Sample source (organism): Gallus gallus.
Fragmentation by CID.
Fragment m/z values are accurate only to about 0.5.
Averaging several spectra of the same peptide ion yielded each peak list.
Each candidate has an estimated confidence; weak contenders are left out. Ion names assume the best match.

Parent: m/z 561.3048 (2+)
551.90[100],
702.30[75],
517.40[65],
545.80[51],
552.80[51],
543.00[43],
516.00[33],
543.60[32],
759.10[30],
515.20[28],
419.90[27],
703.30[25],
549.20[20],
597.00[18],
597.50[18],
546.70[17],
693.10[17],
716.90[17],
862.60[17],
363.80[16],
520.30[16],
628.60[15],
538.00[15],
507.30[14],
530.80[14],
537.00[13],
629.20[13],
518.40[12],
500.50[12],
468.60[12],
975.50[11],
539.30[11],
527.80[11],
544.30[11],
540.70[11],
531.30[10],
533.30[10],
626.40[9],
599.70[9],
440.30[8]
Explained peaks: 419.90 (y4) | 517.40 (y5 +P) | 363.80 (b3 +FSE) | 702.30 (b6 +IKP) | 759.10 (b7 +G) | 975.50 (b9 +CL) | 551.90 (prec-H2O^2) | 518.40 (y5 iso1) | 703.30 (b6 iso1)
What it could be:
#1 FSEIKPGCLK: 0.95
PTMs: none; Chemical formula: C51H84N12O14S; Monoisotopic mass: 1120.5951 Da; Intensity explained: 39%; Order not shown by the fragments: F1-E3, I4-K5, C8-L9